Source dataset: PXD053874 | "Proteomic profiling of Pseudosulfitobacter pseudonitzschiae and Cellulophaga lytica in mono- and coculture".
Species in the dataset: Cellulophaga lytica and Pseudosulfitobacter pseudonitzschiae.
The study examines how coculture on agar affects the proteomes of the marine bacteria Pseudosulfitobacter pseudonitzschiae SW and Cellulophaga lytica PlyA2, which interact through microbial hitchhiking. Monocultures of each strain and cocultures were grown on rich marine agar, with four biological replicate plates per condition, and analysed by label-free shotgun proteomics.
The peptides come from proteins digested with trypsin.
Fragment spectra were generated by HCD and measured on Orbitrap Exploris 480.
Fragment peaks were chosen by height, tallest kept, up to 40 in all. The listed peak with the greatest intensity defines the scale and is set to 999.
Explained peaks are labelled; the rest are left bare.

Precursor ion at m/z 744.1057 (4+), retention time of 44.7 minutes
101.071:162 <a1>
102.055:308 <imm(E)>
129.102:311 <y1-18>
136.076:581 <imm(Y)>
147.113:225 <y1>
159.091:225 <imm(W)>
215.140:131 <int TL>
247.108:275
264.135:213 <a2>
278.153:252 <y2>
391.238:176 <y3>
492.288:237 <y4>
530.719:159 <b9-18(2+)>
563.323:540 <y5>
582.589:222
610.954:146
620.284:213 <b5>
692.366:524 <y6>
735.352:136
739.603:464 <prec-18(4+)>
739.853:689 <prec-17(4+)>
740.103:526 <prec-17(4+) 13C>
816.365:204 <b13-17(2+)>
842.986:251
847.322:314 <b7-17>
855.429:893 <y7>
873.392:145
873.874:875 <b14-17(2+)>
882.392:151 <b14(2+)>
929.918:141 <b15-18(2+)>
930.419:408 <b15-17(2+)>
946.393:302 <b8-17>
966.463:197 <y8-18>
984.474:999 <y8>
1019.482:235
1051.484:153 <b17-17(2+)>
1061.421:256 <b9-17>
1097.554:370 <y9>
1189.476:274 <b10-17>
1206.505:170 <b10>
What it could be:
- QYGDRDEVDQKWQDLLEYEATLMK (almost certain)
Chemical formula: C130H197N33O45S
Theoretical neutral mass: 2972.3862 Da
Bonds covered: 12 of 23
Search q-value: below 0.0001
Taxon: Cellulophaga lytica
Measured neutral mass: 2972.394 Da
Order not fixed by the main ion series: Q1-R5, D6-Q10, K11-D14